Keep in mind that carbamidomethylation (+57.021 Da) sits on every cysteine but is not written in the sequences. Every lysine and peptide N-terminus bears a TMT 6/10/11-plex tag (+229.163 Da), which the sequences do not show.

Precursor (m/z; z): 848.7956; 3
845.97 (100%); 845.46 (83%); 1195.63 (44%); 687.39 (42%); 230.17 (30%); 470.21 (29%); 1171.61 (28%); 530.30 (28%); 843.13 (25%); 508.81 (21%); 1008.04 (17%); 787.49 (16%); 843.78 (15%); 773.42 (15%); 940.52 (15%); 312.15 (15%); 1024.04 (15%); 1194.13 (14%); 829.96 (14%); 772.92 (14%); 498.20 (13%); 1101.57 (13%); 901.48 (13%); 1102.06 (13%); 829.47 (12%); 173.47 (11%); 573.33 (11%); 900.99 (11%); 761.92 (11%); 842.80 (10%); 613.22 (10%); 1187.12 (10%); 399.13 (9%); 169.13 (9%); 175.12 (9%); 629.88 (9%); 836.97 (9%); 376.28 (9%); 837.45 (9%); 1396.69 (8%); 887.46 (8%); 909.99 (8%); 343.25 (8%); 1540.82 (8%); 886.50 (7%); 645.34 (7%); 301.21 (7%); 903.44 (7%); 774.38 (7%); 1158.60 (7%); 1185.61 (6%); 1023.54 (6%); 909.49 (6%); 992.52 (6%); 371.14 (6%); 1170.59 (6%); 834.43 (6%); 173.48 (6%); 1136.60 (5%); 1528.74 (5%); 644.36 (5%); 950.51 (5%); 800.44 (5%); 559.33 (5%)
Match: ISNKDELDGNLLEDQGAVR
How sure: 99%
Runners-up: none
Mods: only the fixed ones | Calculated monoisotopic mass: 2543.3597 Da | Intensity explained: 36% | Species: Chlamydomonas reinhardtii | Observed mass: 2543.365 Da
Peak assignments:
175.12 → y_1
230.17 → tag ion
343.25 → b_1
508.81 → b_5²⁺
530.30 → y_5
573.33 → b_6²⁺
629.88 → b_7²⁺
645.34 → y_6
687.39 → b_8²⁺
772.92 → b_10²⁺
773.42 → b_10²⁺ isotope
774.38 → y_7
829.47 → b_11²⁺
842.80 → prec-H2O³⁺
843.13 → prec-NH3³⁺
887.46 → y_8
950.51 → b_13²⁺
992.52 → y_16-NH3²⁺
1008.04 → b_14²⁺
1101.57 → y_18²⁺
1171.61 → y_11
1185.61 → b_18²⁺
1528.74 → y_14

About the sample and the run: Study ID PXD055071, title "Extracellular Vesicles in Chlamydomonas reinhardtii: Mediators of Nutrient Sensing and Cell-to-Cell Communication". Sampled organism(s): Chlamydomonas reinhardtii. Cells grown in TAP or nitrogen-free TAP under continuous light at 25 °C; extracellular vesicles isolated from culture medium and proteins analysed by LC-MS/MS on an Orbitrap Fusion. The sample: material: extracellular vesicles from culture medium. The proteins had been digested by trypsin. Spectra were acquired by HCD fragmentation; the instrument was Orbitrap Fusion.